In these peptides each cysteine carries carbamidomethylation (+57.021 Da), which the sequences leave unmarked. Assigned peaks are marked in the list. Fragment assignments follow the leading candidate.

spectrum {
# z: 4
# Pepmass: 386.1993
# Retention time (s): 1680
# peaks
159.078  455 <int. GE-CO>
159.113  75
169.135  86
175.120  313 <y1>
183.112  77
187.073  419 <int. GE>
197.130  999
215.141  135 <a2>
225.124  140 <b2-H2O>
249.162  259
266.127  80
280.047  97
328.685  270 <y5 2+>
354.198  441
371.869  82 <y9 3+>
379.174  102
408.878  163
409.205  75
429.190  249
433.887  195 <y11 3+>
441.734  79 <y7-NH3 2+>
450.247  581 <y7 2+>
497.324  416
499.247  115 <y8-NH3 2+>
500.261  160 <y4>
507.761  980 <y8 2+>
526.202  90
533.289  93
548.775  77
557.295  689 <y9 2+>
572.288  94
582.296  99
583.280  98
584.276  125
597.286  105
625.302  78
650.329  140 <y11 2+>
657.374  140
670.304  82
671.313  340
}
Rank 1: ELGEVDKDRPNNR - 99%
Modified residues: none; Elemental formula: C62H104N22O24; Calculated mass: 1540.7594 Da; Precursor error: +5.6 ppm; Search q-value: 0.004; Protein match: Regucalcin (101745878, A0A8R2APY2); Taxon: Bombyx mori; Residues the ladder does not order: E1-L2, G3-E4, K7-D8, P10-N12

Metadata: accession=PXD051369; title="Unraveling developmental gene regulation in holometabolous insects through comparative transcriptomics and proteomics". Species sampled: Bombyx mori. The sample: material: whole animal; time: egg, freshly laid (white); stage: egg. Protein digestion was performed with trypsin. Run on Orbitrap Exploris 480, fragmented with HCD.